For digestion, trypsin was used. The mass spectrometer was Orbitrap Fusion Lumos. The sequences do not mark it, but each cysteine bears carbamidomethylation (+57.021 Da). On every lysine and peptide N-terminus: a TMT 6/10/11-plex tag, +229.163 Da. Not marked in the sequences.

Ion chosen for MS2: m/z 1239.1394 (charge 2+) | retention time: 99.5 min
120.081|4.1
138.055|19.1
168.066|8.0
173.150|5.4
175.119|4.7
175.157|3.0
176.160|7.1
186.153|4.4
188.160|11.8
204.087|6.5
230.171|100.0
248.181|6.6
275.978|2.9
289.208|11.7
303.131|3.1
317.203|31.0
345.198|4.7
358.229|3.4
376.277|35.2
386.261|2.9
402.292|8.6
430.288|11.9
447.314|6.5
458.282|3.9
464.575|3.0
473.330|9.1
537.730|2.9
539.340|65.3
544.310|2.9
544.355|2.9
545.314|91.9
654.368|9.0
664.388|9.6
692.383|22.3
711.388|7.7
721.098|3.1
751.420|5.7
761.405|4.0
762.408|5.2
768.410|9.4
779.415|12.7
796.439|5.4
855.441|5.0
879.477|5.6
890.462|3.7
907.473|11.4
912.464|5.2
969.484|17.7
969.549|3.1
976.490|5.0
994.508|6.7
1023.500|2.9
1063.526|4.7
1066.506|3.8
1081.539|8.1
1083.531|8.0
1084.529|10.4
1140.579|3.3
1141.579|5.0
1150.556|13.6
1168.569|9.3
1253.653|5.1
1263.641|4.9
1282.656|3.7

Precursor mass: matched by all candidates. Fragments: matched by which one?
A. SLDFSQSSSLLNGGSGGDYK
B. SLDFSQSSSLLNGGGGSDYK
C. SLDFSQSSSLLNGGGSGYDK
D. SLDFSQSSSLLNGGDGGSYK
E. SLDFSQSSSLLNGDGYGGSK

Best fit: A
Totals of matched b and y ions: 18 for A, 16 for B, 16 for C, 15 for D and 13 for E.

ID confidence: 99%
Ion assignments: 376.28 y1, 539.34 y2, 654.37 y3, 711.39 y4, 768.41 y5, 855.44 y6, 912.46 y7, 969.48 y8, 1083.53 y9, 317.20 b1, 430.29 b2, 545.31 b3, 692.38 b4, 779.42 b5, 907.47 b6, 994.51 b7, 1081.54 b8, 1168.57 b9, 1066.51 y9-NH3, 761.41 b5-H2O, 976.49 b7-H2O, 1063.53 b8-H2O, 1150.56 b9-H2O, 1263.64 b10-H2O, 289.21 a1, 402.29 a2, 664.39 a4, 751.42 a5, 879.48 a6, 1140.58 a9, 303.13 internal-SQS, 120.08 immonium F, 230.17 whole tag, 1084.53 y9 iso1